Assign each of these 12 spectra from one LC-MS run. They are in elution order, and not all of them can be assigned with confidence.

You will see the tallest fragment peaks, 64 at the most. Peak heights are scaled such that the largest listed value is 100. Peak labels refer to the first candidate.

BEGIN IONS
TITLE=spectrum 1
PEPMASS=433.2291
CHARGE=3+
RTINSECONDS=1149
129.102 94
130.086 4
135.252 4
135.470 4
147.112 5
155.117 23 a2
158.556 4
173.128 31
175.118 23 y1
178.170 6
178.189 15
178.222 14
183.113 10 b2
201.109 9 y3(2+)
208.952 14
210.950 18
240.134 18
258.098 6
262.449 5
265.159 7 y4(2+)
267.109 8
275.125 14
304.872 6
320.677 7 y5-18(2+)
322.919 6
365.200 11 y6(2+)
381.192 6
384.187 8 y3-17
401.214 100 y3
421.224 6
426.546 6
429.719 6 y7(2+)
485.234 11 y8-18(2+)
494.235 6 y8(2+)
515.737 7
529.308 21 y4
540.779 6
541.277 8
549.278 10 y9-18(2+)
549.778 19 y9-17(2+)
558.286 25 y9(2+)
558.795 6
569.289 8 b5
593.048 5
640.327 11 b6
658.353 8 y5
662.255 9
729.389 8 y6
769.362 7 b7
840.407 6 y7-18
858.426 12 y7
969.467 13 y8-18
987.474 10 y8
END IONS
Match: T[-18.0106]VKEEAEKPER
Match confidence: 0.85
Close rivals: n/a
PTMs: dehydration on T1
Precursor error: -1.5 ppm
Residues the ladder does not order: T1-V2, P9-E10

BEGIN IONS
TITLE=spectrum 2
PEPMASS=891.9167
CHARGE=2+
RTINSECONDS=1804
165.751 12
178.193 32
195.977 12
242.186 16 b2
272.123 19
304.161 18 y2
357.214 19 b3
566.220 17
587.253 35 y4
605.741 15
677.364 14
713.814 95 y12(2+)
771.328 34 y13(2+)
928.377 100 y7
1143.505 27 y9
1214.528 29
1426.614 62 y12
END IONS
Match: IKDPDASKPEDWD[-18.0106]ER
Match confidence: 0.85
Close rivals: n/a
PTMs: dehydration on D13
Precursor error: -1.8 ppm
Residues the ladder does not order: I1-K2, P4-A6, S7-K8, P9-D11, W12-D13, E14-R15

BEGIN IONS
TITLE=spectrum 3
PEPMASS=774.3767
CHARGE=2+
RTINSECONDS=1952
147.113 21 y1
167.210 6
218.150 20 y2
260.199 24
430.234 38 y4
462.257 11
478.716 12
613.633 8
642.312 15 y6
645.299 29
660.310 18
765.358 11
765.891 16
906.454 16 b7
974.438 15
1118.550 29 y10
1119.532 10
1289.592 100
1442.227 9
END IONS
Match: WDKPEHIPDPDAK
Match confidence: 0.90
Close rivals: n/a
PTMs: none
Precursor error: -1.8 ppm
Cleavage: one end was not made by the enzyme
Residues the ladder does not order: W1-K3, P4-I7, P8-D9, P10-D11

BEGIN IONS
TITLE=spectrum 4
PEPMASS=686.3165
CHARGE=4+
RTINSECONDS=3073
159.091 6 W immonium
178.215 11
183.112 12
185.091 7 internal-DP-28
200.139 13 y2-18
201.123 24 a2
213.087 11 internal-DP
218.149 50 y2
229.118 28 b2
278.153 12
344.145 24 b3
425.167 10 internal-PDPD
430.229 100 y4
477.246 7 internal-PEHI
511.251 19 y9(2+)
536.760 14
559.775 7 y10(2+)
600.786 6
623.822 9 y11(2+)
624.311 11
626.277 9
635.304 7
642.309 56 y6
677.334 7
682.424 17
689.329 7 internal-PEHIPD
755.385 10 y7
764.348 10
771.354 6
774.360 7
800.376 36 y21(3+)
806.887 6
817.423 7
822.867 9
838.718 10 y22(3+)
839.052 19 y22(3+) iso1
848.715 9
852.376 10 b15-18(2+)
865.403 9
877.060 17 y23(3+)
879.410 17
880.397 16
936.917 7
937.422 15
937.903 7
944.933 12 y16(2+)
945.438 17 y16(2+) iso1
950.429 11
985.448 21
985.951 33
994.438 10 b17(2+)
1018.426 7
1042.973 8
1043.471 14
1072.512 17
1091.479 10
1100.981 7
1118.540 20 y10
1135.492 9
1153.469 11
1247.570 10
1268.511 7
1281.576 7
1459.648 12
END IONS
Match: IDDPTD[-18.0106]SKPEDWDKPEHIPDPDAK
Match confidence: 0.20
Close rivals: IDDPT[-18.0106]DSKPEDWDKPEHIPDPDAK [0.10]; IDDPTDS[-18.0106]KPEDWDKPEHIPDPDAK [0.05]
The site of the modification is ambiguous.

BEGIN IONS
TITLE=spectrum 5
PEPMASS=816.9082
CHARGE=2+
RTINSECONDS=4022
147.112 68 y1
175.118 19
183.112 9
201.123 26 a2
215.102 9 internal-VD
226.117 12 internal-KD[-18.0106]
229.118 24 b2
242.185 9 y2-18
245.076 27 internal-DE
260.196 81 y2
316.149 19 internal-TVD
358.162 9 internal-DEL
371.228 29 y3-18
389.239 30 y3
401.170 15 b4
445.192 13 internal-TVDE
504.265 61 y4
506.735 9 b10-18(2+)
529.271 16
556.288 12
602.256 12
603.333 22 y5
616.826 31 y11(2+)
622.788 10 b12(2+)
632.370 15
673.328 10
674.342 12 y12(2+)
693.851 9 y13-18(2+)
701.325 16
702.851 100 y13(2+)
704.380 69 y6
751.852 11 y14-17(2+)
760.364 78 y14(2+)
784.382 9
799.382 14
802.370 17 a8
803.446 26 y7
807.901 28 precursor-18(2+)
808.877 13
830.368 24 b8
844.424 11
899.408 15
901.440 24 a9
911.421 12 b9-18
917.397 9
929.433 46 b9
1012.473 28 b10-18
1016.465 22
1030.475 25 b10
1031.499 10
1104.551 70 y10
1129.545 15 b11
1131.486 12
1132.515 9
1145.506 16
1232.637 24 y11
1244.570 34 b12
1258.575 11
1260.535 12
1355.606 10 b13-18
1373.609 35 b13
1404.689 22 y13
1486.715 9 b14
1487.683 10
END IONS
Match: IDGDKD[-18.0106]GFVTVDELK
Match confidence: 0.85
Close rivals: n/a
PTMs: dehydration on D6
Precursor error: -1.5 ppm
Residues the ladder does not order: D6-F8

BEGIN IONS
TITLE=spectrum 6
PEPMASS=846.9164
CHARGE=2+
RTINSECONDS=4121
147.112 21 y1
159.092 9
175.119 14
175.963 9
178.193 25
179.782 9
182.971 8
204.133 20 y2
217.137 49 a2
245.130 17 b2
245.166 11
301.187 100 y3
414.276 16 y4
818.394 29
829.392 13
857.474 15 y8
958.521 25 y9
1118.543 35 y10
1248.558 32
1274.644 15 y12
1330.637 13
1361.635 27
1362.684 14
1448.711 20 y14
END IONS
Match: MLSSGVC[+57.0215]TS[+27.9949]TVQLPGK
Match confidence: 0.70
Close rivals: MLSSGVC[+57.0215]TST[+27.9949]VQLPGK [0.15]
The site of the modification is ambiguous.

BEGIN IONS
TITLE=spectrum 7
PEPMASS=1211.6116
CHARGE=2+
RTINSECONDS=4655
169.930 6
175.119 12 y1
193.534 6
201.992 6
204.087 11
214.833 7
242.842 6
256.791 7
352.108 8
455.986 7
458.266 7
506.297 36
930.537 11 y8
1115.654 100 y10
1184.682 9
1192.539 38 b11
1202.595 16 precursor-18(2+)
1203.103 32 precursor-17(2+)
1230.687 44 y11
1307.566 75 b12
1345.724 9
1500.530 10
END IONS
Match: MNLGVGAYRDDN[+0.9840]GKPYVLPSVR
Match confidence: 0.90
Close rivals: n/a
PTMs: deamidation on N12
Precursor error: -1.0 ppm
Residues the ladder does not order: M1-D11, G13-K14, P15-V21

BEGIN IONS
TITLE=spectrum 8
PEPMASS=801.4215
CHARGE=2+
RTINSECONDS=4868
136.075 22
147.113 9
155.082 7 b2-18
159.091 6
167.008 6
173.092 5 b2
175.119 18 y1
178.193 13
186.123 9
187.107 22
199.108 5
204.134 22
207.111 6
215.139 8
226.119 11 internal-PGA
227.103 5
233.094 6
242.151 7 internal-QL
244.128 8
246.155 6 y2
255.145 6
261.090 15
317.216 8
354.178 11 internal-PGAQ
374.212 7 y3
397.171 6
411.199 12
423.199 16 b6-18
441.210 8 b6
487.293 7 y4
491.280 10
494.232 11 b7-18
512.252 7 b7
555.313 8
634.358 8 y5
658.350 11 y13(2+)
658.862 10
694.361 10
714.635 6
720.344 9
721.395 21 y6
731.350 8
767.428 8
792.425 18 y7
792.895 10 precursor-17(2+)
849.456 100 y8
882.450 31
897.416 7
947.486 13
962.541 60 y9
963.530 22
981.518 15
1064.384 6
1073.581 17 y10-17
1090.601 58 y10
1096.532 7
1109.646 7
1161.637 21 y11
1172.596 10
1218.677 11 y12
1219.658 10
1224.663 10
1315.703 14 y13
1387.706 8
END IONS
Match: ATGGPGAQLGASFLQAR
Match confidence: 0.99
Close rivals: n/a
PTMs: none
Precursor error: -2.3 ppm
Cleavage: one end was not made by the enzyme
Residues the ladder does not order: A1-T2

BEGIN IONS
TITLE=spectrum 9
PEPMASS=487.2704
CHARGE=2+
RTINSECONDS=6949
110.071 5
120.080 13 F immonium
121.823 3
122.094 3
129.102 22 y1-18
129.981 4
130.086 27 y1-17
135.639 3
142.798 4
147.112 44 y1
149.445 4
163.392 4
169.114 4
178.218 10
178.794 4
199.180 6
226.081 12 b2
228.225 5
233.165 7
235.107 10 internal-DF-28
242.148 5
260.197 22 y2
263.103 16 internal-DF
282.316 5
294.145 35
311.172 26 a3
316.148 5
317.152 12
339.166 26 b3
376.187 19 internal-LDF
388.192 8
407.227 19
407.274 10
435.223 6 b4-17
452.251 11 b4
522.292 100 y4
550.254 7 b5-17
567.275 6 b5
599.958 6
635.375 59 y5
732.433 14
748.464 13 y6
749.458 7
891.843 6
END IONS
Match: [-18.0106]-ENLLDFIK
Match confidence: 0.75
Close rivals: n/a

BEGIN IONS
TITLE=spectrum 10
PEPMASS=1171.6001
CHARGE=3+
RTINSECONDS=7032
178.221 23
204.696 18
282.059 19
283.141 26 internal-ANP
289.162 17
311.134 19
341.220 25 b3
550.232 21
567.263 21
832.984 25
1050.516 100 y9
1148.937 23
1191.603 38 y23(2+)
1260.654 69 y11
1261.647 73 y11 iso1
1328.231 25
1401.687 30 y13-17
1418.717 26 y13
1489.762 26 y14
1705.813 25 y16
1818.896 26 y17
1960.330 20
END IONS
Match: VIQAQTAFSANPANPAILSEASAPIPHD[-18.0106]GNLYPR
Match confidence: 0.35
Close rivals: n/a

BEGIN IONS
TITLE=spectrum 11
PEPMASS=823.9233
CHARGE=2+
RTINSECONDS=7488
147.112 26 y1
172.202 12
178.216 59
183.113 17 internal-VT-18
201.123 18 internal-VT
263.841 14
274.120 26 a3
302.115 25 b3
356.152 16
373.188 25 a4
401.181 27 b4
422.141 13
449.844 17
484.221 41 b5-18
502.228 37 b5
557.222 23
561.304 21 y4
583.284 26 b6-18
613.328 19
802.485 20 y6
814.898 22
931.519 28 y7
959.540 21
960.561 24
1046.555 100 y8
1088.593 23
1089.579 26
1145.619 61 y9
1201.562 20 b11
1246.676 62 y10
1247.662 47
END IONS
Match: D[-18.0106]GFVTVDELKDWIK
Match confidence: 0.85
Close rivals: n/a
PTMs: dehydration on D1
Precursor error: -1.9 ppm
Residues the ladder does not order: D1-F3, L9-K10, W12-I13

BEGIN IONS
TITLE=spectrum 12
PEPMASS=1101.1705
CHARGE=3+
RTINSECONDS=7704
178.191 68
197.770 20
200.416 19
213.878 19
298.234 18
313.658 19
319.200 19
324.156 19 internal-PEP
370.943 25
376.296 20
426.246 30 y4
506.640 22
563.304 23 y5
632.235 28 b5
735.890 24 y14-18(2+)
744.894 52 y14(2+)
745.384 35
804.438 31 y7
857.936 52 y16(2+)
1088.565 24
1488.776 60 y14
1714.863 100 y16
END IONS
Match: SDDQWGEYSC[+57.0215]VFLPEPMGTANIQLHGPPR
Match confidence: 0.60
Close rivals: n/a

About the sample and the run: The sample is from Homo sapiens. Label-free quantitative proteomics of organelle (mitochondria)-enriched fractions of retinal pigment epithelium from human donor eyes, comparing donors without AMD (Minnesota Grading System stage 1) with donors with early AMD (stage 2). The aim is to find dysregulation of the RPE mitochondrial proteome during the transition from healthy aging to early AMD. Sample details: material: retinal pigment epithelium, organelle-enriched fraction; clinical group: no AMD (Minnesota Grading System stage 1). Protein cleavage by trypsin. The spectra were recorded on Orbitrap Fusion Lumos.